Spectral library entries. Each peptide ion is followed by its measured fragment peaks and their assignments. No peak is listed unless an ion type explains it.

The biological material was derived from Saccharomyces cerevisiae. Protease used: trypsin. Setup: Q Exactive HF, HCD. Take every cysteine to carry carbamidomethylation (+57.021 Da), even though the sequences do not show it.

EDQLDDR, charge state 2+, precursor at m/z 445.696
101.071   440 immonium Q
102.055   321 a1
158.092   138 y1-17
175.119   718 y1
217.082   100 a2
227.066   441 b2-18
245.078   84 b2
290.146   977 y2
314.655   171 y5-18(2+)
355.124   424 b3-18
405.173   999 y3
518.257   515 y4
629.289   395 y5-17
646.316   201 y5
761.348   86 y6
Confidence in the match: 0.99

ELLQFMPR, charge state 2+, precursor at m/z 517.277
101.071   116 immonium Q
102.055   91 a1
104.053   86 immonium M
120.081   999 immonium F
175.119   200 y1
215.139   562 a2
225.124   83 b2-18
243.133   283 b2
255.145   186 y2-17
272.172   239 y2
338.211   73 b3-18
403.213   168 y3
550.281   515 y4
678.339   371 y5
791.424   280 y6
Confidence in the match: 0.99

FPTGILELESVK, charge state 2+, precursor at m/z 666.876
102.056   112 immonium E
120.081   999 immonium F
129.103   353 y1-18
130.086   211 y1-17
143.118   95 internal-GI-28
147.113   362 y1
171.113   327 internal-GI
199.108   360 internal-PT
215.139   215 internal-LE-28
217.134   485 a2
238.118   100 internal-PTG-18
243.134   203 internal-LE
245.129   381 b2
246.181   96 y2
254.151   82 internal-TGI-18
256.129   167 internal-PTG
272.162   101 internal-TGI
333.214   249 y3
346.175   83 b3
369.214   163 internal-PTGI
403.198   80 b4
462.256   161 y4
575.340   232 y5
593.341   419 y11(2+)
704.384   302 y6
817.469   556 y7
930.557   108 y8
987.574   579 y9
1088.620   577 y10
1185.676   85 y11
Confidence in the match: 0.99